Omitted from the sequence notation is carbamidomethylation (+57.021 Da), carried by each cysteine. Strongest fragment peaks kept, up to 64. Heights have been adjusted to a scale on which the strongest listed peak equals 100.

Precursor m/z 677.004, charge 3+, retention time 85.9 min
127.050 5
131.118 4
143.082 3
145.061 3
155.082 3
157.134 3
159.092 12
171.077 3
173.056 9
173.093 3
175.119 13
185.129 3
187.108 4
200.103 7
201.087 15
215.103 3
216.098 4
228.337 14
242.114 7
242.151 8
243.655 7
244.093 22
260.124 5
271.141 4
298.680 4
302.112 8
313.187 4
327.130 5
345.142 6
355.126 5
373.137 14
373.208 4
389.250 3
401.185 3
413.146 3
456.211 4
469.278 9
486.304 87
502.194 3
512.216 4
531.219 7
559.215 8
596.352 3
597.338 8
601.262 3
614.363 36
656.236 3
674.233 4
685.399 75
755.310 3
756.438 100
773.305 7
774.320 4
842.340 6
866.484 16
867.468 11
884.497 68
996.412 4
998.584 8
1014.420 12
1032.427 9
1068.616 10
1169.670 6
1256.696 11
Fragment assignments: internal-AA = 143.08 | a2 = 145.06 | internal-TA-H2O = 155.08 | internal-AL-CO = 157.13 | Imm-W = 159.09 | b2 = 173.06 | internal-TA = 173.09 | y1 = 175.12 | internal-AL = 185.13 | internal-VS = 187.11 | internal-QA = 200.10 | internal-AE = 201.09 | internal-DV = 215.10 | a3 = 216.10 | internal-STA-H2O = 242.11 | internal-LQ = 242.15 | y4++ = 243.66 | b3 = 244.09 | internal-STA = 260.12 | internal-QAA = 271.14 | y5-H2O++ = 298.68 | internal-WD = 302.11 | internal-ALQ = 313.19 | a4 = 345.14 | b4-H2O = 355.13 | b4 = 373.14 | internal-STAL = 373.21 | y3 = 389.25 | internal-WDV = 401.19 | y4-NH3 = 469.28 | y4 = 486.30 | internal-DAEW = 502.19 | a5 = 531.22 | b5 = 559.22 | y5-H2O = 596.35 | y5-NH3 = 597.34 | y5 = 614.36 | b6-H2O = 656.24 | y6 = 685.40 | y7 = 756.44 | b7 = 773.31 | y8-H2O = 866.48 | y8-NH3 = 867.47 | y8 = 884.50 | b10-H2O = 1014.42 | b10 = 1032.43 | y10 = 1068.62 | y11 = 1169.67 | y12 = 1256.70
Peptide call: GDAEWDVSTALQAAQPTIR (confidence 0.99)
Modifications: none | Chemical formula: C87H137N25O31 | Monoisotopic mass: 2027.9912 Da | Bond coverage: 15 of 18 | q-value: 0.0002 | From protein: Outer membrane protein NMB0088 (NCTC10529_00074, A0AAX2J1U1) | Neutral mass: 2027.990 Da | Order not fixed by the main ion series: G1-D2, D6-V7, T17-I18

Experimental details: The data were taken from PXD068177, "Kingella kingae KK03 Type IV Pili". The sample analysed here came from Kingella kingae PYKK081. Sample conditions: strain: KK03; genotype: wild type; material: purified type IV pili; medium: chocolate agar. The sample was digested using trypsin. Run on Orbitrap Exploris 480.